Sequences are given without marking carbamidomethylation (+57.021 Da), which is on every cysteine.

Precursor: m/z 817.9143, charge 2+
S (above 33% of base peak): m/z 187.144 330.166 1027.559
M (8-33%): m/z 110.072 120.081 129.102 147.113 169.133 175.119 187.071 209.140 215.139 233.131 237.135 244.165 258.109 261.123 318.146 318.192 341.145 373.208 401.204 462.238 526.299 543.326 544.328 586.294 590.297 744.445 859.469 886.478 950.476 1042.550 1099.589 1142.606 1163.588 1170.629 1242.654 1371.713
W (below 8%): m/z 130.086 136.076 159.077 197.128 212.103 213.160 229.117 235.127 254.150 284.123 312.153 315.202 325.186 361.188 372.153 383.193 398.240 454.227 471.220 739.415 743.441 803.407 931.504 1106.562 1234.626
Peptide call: TIDAAGGVFNVQM[Oxidation]APK
Posterior probability: 99%
Alternatives: nothing close
Modified residues: oxidation on M13
Formula: C71H115N19O23S
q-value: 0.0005
Protein: Eukaryotic translation initiation factor 2 subunit 1 (LOC118277519, Q8I6Y8)
Location: 259-274
Termini: one end was not made by the enzyme
Matched peaks:
187.144  a2
330.166  b3
215.139  b2
1099.589  y11-CH4SO
244.165  y2
950.476  y8
886.478  y8-CH4SO
1163.588  y11
526.299  y5-CH4SO
147.113  y1
129.102  y1-H2O
401.204  b4
1170.629  y12-CH4SO
462.238  y4
590.297  y5
120.081  F immonium
258.109  DAA internal
373.208  a4
803.407  y7
739.415  y7-CH4SO
315.202  y3
197.128  b2-H2O
312.153  b3-H2O
398.240  y4-CH4SO
1234.626  y12
454.227  b5-H2O
130.086  y1-NH3
1106.562  y10
361.188  VFN internal
383.193  b4-H2O

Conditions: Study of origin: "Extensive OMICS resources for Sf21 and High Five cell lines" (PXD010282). The study's record names Spodoptera frugiperda and Trichoplusia ni. Conditions of this sample: strain: Sf21; material: cells; extract: tryptic peptides, high pH reversed-phase prefractionated; method: MaxQuant Andromeda peak list, HCD FTMS. Proteins were cut into peptides with trypsin. These are deconvoluted peaks, so an ion of higher charge, the precursor included, can appear at its 1+ m/z.